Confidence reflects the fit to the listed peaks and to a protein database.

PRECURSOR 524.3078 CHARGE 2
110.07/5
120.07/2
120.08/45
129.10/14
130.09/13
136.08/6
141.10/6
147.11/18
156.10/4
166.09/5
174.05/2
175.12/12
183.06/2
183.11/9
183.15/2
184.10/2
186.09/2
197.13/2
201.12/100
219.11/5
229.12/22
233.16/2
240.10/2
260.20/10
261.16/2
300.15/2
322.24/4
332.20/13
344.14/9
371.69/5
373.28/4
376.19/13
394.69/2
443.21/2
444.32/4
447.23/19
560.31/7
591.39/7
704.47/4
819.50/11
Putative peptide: DLDLFALLK (99%)
Formula: C50H82N10O14 | Matched intensity: 79% | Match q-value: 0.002 | Measured neutral mass: 1046.601 Da | Order taken from the database: D1-L2
Assigned peaks: imm(F) = 120.08; y1-H2O+ = 129.10; y1-NH3+ = 130.09; y1+ = 147.11; a2+ = 201.12; int. FA = 219.11; b2+ = 229.12; int. LF-CO = 233.16; y2+ = 260.20; int. LF = 261.16; int. LFA = 332.20; b3+ = 344.14; y3+ = 373.28; int. DLF = 376.19; y4+ = 444.32; int. DLFA = 447.23; y5+ = 591.39; y6+ = 704.47; y7+ = 819.50

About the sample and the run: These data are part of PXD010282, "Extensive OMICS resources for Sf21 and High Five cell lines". Organisms in this study: Spodoptera frugiperda and Trichoplusia ni. Recorded for this sample: strain: Sf21; material: cells; extract: tryptic peptides, high pH reversed-phase prefractionated; method: MaxQuant Andromeda peak list, HCD FTMS. The protein sample was treated with trypsin for digestion. The software merged each recognised isotope cluster into one peak at charge 1.